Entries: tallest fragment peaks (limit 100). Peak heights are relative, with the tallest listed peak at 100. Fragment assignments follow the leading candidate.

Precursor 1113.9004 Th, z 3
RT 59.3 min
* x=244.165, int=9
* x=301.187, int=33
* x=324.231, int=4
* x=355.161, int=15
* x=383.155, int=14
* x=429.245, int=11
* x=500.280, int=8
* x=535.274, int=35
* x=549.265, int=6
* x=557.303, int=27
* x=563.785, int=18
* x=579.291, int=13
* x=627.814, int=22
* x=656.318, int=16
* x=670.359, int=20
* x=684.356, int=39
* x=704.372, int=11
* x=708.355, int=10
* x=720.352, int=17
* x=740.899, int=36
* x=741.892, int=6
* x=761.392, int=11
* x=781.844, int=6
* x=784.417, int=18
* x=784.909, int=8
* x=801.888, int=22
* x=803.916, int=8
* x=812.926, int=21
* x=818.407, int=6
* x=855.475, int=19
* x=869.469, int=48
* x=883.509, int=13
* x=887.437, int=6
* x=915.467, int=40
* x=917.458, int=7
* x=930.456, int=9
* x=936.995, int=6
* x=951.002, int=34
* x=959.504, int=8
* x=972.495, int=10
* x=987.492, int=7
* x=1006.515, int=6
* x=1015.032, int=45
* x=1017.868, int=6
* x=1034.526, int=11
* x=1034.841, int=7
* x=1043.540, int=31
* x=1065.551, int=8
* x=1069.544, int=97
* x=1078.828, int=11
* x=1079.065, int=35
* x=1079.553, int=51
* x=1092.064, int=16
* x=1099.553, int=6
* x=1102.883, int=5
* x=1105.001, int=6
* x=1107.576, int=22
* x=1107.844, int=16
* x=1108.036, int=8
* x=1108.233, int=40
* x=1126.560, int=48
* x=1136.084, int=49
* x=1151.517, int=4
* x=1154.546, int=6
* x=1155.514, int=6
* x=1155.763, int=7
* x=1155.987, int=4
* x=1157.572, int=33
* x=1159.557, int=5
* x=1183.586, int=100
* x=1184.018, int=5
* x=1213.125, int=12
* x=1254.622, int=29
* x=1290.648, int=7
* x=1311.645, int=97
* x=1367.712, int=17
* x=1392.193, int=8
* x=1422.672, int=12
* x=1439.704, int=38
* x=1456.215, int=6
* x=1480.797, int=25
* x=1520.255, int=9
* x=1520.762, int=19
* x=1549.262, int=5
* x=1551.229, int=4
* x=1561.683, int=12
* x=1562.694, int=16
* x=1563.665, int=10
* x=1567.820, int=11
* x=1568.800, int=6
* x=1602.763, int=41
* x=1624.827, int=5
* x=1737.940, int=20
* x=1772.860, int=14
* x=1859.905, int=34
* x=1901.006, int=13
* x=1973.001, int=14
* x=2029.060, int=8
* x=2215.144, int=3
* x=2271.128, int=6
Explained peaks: 244.17: y2, 301.19: y3, 429.25: y4, 500.28: y5, 535.27: y12²⁺, 557.30: y6, 563.79: y13²⁺, 579.29: b9²⁺, 627.81: b10²⁺, 656.32: y16²⁺, 684.36: b11²⁺, 704.37: y7, 720.35: y17²⁺, 740.90: b12²⁺, 761.39: y8, 801.89: y18²⁺, 803.92: b14-H2O²⁺, 812.93: b14²⁺, 818.41: y9, 869.47: b15²⁺, 883.51: b7, 915.47: y10, 930.46: y21²⁺, 951.00: b16²⁺, 972.50: y11, 1006.52: b17-NH3²⁺, 1015.03: b17²⁺, 1034.53: b18-H2O²⁺, 1043.54: b8, 1069.54: y12, 1079.07: b19²⁺, 1092.06: y24²⁺, 1107.58: b20²⁺, 1108.23: prec-NH3³⁺, 1126.56: y13, 1136.08: b21²⁺, 1157.57: b9, 1183.59: y14, 1213.13: b23²⁺, 1254.62: b10, 1311.65: y16, 1367.71: b11, 1392.19: b27²⁺, 1422.67: y17-NH3, 1439.70: y17, 1456.22: b29²⁺, 1480.80: b12, 1520.26: b30²⁺, 1520.76: b30²⁺ isotope, 1567.82: b13, 1602.76: y18, 1624.83: b14, 1737.94: b15, 1772.86: y20, 1859.91: y21, 1901.01: b16, 1973.00: y22, 2029.06: b17, 2271.13: b21
Proposed peptide: RKELEQVC(cam)NPIISGLYQGAGGPGPGGFGAQGPK - 0.98
Mods: carbamidomethylation on C8; Molecular formula: C146H231N43O45S; Calculated mass: 3338.6830 Da; Share of listed intensity explained: 79%; Bonds covered: 24 of 32; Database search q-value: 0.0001; Protein: Heat shock 70 kDa protein 1A (HSPA1A, P0DMV8); Residues: 596-628; Protein's organism: Homo sapiens; Stretches of unproven order: R1-V7, G18-A19, P32-K33

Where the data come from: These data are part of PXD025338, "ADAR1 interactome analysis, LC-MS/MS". The sample was obtained from Homo sapiens. The sample: strain: HEK-293T; material: cells. Enzyme used for proteolysis: trypsin. The instrument in this experiment was Q Exactive; ions were fragmented by HCD.